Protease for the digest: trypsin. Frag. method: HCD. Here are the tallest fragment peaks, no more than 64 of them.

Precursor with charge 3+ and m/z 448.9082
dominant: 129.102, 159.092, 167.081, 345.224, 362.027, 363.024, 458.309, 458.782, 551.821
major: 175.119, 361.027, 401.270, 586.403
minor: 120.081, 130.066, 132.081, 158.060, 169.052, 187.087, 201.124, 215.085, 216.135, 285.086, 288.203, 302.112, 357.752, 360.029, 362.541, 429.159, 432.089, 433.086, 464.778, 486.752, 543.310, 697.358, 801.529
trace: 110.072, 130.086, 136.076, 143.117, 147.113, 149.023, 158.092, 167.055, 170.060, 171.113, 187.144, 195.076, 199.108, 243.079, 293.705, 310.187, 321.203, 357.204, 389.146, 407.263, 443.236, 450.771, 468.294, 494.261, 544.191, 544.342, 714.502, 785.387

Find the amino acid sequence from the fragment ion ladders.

The neutral mass of the precursor (m/z 448.9082, 3+) is 1343.703 Da.

Here is the y series, read from the C-terminus and starting from water plus a proton (19.018):
y1 175.119: +156.101 = R
y2 288.203: +113.084 = L/I
y3 345.224: +57.021 = G
y4 458.309: +113.085 = L/I
y5 586.403: +128.094 = K
y6 714.502: +128.099 = K
y7 801.529: +87.027 = S
Step from the last y ion to MH+: 543.18 = a gap of unknown composition

b series (read from the N-terminus; start 1.007, a proton):
b ion 243.079: +242.072 = a gap of unknown composition
b ion 429.159: +186.080 = W
b ion 544.191: +115.032 = D

So far the sequence reads [242.072]WDSKKLGLR, with masses in place of the unread parts. Each L may be isoleucine.

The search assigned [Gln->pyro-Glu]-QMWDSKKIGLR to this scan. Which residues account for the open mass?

[Gln->pyro-Glu]-QM weighs 242.073, for the gap of 242.072.
Whole peptide: calculated 1343.702 Da, measured 1343.703.

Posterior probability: 0.99
Peak assignments: 143.117: internal-IG-CO, 158.092: y1-NH3, 159.092: imm W, 171.113: internal-IG, 175.119: y1, 215.085: a2, 216.135: internal-SK, 243.079: b2, 288.203: y2, 293.705: y5^2+, 302.112: internal-WD, 345.224: y3, 357.752: y6^2+, 389.146: internal-WDS, 401.270: y7^2+, 429.159: b3, 443.236: p-NH3^3+, 458.309: y4, 458.782: y8^2+, 543.310: y9-NH3^2+, 544.191: b4, 551.821: y9^2+, 586.403: y5, 714.502: y6, 801.529: y7